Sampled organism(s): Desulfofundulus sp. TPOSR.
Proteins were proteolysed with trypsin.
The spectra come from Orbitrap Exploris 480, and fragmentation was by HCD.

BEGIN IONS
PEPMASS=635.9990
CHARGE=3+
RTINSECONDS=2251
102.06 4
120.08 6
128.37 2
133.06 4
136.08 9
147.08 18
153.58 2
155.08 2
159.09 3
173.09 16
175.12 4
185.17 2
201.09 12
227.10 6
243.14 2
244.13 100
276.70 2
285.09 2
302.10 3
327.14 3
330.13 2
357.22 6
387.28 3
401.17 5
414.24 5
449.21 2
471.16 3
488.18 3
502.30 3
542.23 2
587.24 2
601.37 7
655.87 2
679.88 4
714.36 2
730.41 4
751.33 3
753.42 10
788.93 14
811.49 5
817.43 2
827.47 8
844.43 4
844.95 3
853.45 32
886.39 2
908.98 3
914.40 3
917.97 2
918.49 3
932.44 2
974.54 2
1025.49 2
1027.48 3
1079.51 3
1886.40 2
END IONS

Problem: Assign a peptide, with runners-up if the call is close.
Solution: AEEAFIRDFPEVDVLR - 99%

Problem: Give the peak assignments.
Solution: {"y1 +R": 175.12, "y3 +VL": 387.28, "y4 +D": 502.30, "y5 +V": 601.37, "y6 +E": 730.41, "y7 +P": 827.47, "y7 2+": 414.24, "y8 +F": 974.54, "y11 2+ +IRD": 679.88, "y12 2+ +F": 753.42, "y13 2+ +A": 788.93, "y14 2+ +E": 853.45, "y15 2+ +E": 917.97, "b2 +AE": 201.09, "b3 +E": 330.13, "b4 +A": 401.17, "b7 +FIR": 817.43, "b8 +D": 932.44, "b9 +F": 1079.51, "y14-H2O 2+": 844.43, "y14-NH3 2+": 844.95, "y15-H2O 2+": 908.98, "a2": 173.09, "internal PE": 227.10, "imm(E)": 102.06, "imm(F)": 120.08}

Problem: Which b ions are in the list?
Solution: b2, b3, b4, b7, b8 and b9.

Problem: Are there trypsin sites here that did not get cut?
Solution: 1 missed: after R7.

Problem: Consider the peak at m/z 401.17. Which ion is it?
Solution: The ion at m/z 401.17 is b4, corresponding to the first 4 residues (AEEA), charge 1+.

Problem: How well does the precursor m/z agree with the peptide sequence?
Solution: That is an error of +6.3 ppm, since the calculated m/z is 635.9950.